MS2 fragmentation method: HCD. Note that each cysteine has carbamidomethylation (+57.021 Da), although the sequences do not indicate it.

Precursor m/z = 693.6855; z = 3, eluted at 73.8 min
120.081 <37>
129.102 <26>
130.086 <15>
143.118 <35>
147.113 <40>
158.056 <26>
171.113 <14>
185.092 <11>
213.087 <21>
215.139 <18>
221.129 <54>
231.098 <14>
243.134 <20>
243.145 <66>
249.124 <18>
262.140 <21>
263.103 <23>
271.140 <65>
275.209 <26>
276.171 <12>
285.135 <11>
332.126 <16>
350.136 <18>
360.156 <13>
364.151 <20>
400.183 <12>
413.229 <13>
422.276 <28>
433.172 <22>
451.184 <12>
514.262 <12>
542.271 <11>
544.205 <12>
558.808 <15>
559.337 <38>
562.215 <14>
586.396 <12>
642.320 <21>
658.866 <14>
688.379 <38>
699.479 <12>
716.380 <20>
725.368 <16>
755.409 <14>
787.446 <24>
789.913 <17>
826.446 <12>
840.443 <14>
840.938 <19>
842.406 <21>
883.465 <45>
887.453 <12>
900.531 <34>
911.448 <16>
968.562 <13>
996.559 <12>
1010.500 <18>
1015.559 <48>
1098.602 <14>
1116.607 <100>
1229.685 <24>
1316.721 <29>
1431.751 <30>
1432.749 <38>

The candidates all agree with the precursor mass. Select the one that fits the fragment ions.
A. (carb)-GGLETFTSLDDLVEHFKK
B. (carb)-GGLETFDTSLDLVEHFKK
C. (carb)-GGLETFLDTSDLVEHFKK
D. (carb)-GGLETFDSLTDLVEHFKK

D: (carb)-GGLETFDSLTDLVEHFKK.

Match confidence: 99%
Marked peaks: {"120.081": "imm F", "129.102": "y1-H2O", "130.086": "y1-NH3", "143.118": "internal-GL-CO", "147.113": "y1", "158.056": "b2", "171.113": "internal-GL", "213.087": "internal-ET-H2O", "215.139": "internal-LT", "221.129": "internal-TF-CO", "231.098": "internal-ET", "243.134": "internal-LE", "243.145": "a3", "249.124": "internal-TF", "263.103": "internal-FD", "271.140": "b3", "275.209": "y2", "276.171": "internal-FK", "285.135": "internal-HF", "332.126": "internal-FDS-H2O", "350.136": "internal-FDS", "364.151": "internal-TFD", "400.183": "b4", "413.229": "internal-HFK", "422.276": "y3", "451.184": "internal-TFDS", "542.271": "internal-EHFK", "558.808": "y9^2", "559.337": "y4", "658.866": "y11^2", "688.379": "y5", "716.380": "y12^2", "787.446": "y6", "789.913": "y13^2", "840.443": "y14^2", "840.938": "y14^2 iso1", "900.531": "y7", "1015.559": "y8", "1098.602": "y9-H2O", "1116.607": "y9", "1229.685": "y10", "1316.721": "y11", "1431.751": "y12", "1432.749": "y12 iso1"}